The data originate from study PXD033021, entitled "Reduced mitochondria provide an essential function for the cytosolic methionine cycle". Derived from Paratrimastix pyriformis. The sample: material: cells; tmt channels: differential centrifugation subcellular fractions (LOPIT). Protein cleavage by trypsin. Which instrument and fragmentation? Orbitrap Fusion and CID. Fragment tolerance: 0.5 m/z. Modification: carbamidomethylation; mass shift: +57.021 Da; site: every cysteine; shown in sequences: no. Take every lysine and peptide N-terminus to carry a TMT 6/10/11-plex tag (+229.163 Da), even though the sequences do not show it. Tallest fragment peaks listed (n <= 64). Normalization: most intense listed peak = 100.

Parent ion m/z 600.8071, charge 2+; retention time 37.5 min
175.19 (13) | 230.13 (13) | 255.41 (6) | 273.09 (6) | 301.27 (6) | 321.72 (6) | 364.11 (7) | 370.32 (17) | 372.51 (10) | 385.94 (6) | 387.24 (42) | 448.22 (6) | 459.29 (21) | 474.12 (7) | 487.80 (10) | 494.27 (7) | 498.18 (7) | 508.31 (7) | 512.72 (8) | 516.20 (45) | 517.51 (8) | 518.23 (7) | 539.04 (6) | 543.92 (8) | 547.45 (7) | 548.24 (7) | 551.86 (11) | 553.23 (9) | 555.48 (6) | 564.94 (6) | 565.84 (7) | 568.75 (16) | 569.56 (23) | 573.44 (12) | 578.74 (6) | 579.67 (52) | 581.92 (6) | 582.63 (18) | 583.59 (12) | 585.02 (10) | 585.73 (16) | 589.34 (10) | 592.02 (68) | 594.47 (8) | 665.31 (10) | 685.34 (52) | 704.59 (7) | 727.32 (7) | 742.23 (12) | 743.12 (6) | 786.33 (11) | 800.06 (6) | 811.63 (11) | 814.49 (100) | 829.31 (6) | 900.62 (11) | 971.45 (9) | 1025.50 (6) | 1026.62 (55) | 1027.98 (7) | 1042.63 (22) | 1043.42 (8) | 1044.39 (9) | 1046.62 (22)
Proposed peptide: AASPEEPDR (0.99)
Elemental formula: C47[13C]4H82N13[15N]O19
Theoretical neutral mass: 1199.5985 Da
Mass error: +0.9 ppm
Intensity explained: 48%
Taxon: Paratrimastix pyriformis
Peaks accounted for: y1 = 175.19, y3 = 387.24, y4 = 516.20, y6 = 742.23, y7 = 829.31, y8 = 900.62, b1 = 301.27, b3 = 459.29, b5 = 685.34, b6 = 814.49, b8 = 1026.62, y3-NH3 = 370.32, y4-H2O = 498.18, precursor-H2O++ = 592.02, y6 iso1 = 743.12